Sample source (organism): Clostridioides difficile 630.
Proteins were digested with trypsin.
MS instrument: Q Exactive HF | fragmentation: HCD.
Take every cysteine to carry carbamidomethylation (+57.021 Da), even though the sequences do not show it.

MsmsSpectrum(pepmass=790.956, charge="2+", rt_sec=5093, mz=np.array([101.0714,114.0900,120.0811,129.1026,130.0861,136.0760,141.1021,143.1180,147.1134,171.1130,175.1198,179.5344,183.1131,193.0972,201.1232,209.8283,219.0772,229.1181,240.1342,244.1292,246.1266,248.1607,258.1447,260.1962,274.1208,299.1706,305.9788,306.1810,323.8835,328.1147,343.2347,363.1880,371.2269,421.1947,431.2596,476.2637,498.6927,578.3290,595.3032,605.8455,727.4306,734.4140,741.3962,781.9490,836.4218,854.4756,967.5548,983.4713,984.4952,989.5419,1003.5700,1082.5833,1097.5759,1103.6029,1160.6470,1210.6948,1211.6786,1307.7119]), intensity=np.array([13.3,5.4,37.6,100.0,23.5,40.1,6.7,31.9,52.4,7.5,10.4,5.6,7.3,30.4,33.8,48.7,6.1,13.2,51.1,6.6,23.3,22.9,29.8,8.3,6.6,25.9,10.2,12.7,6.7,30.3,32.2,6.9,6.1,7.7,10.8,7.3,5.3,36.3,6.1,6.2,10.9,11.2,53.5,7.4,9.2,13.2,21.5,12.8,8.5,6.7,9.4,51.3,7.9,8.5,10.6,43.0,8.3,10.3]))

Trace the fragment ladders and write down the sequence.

With m/z 790.956 and charge 2+, the precursor has a neutral mass of 1579.897 Da.

The y ions, taken from the C-terminus, build up from water plus a proton (19.018):
y1 147.1134: +128.0956 = K
y2 260.1962: +113.0828 = L/I
y4 431.2596: +171.0634 = maybe G + N; order not shown
y5 578.3290: +147.0694 = F
y6 741.3962: +163.0672 = Y
y7 854.4756: +113.0794 = L/I
y8 967.5548: +113.0792 = L/I
y9 1082.5833: +115.0285 = D
y10 1210.6948: +128.1115 = K
From the final y ion to the whole peptide (MH+): 370.21 = a gap of unknown composition

b ladder, starting at 1.007 for a proton, read from the N-terminus:
b2 201.1232: +200.1159 = maybe L/I + S, or T + V; order not shown
b3 258.1447: +57.0215 = G
b4 371.2269: +113.0822 = L/I
b 727.4306: +356.2037 = a gap of unknown composition
b 1003.5700: +276.1394 = maybe L/I + Y; order not shown

Reading, N- to C-terminus: [200.1159 Da]GLKDLLYF[171.0634 Da]LK (unresolved stretches are given as masses). Each L may be isoleucine.

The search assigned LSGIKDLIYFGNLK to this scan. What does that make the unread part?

200.1159 = LS (calculated 200.116)
171.0634 = GN (calculated 171.064)
Total: 1579.897 Da calculated, 1579.897 Da from the precursor.

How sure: high, 99%
Fragment assignments:
Imm-F 120.08
y1-H2O 129.10
y1-NH3 130.09
Imm-Y 136.08
int. GI-CO 143.12
y1 147.11
int. GI 171.11
b2-H2O 183.11
b2 201.12
int. DL 229.12
b3-H2O 240.13
int. KD 244.13
b3 258.14
y2 260.20
a4 343.23
b4 371.23
y4 431.26
y5 578.33
y10++ 605.85
b7 727.43
y13++ 734.41
y6 741.40
precursor-H2O++ 781.95
y7 854.48
y8 967.55
b9 1003.57
y9 1082.58
y10 1210.69